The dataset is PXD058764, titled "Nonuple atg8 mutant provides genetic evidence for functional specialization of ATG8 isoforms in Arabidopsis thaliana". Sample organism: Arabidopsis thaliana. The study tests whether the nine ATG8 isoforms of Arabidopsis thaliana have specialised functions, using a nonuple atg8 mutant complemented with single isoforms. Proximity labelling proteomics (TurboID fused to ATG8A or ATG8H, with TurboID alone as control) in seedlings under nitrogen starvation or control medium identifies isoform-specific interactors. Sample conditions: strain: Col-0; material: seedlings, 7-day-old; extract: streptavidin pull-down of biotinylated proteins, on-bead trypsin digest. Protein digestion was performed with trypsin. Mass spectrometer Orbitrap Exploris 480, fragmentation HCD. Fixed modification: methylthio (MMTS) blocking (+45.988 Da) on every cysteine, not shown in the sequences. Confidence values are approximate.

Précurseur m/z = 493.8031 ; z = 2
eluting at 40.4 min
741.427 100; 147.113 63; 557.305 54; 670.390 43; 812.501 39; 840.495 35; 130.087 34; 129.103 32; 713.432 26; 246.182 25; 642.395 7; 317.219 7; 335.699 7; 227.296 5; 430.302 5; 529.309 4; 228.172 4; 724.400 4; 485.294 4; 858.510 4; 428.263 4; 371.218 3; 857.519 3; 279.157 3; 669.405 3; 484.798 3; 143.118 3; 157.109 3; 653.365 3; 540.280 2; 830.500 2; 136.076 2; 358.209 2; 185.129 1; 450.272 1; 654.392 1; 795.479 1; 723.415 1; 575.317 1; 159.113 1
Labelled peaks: [(147.113, "y1"), (246.182, "y2"), (317.219, "y3"), (430.302, "y4"), (830.500, "y8"), (428.263, "b4"), (557.305, "b5"), (279.157, "b5++"), (670.390, "b6"), (335.699, "b6++"), (741.427, "b7"), (371.218, "b7++"), (840.495, "b8"), (129.103, "y1-H2O"), (130.087, "y1-NH3"), (228.172, "y2-H2O"), (540.280, "b5-NH3"), (653.365, "b6-NH3"), (723.415, "b7-H2O"), (724.400, "b7-NH3"), (529.309, "a5"), (642.395, "a6"), (713.432, "a7"), (812.501, "a8"), (484.798, "p-H2O++"), (485.294, "p-NH3++"), (185.129, "int LA")]
First choice: RSLAEIAVK (near certain)
Modified residues: none; Mass error: -0.4 ppm; Share of listed intensity explained: 94%; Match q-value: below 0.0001; Precursor neutral mass: 985.592 Da; Residues the ladder does not order: S2-A4